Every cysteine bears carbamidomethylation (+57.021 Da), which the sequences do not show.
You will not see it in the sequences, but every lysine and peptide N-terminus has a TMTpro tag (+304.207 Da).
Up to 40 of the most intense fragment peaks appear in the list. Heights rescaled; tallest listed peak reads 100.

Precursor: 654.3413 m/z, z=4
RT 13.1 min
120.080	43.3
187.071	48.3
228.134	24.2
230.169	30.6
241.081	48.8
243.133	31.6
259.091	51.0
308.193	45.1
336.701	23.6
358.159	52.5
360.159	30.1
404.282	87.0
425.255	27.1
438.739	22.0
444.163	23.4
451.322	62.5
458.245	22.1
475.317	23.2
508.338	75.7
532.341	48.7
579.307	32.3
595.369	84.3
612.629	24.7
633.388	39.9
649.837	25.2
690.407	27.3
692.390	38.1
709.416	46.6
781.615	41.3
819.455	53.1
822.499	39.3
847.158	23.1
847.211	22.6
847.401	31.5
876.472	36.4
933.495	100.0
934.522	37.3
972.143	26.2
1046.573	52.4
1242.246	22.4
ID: VAGTGEGGLEEMVEELNSGK
Assignment confidence: firm
Modifications: only the fixed ones; Molecular formula: C98[13C]14H186N24[15N]4O40S; Theoretical neutral mass: 2613.3453 Da; Share of listed intensity explained: 72%; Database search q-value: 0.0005; Order not shown by the fragments: E10-E15
Annotated peaks:
451.322 y1+
508.338 y2+
595.369 y3+
709.416 y4+
822.499 y5+
404.282 b1+
475.317 b2+
532.341 b3+
633.388 b4+
690.407 b5+
819.455 b6+
876.472 b7+
933.495 b8+
1046.573 b9+
692.390 y4-NH3+
934.522 y6-NH3+
649.837 prec-H2O++++
187.071 GE internal
228.134 LN internal
241.081 EE-H2O internal
243.133 LE internal
259.091 EE internal
358.159 VEE internal
360.159 EMV internal

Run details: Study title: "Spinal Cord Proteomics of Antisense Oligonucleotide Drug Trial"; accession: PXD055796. Derived from Homo sapiens. Sample details: run type: fraction series; material: spinal cord tissue; extract: high-pH reversed-phase peptide fraction; fraction: 60. Proteins were cut into peptides with trypsin. These are HCD spectra acquired on Orbitrap Astral.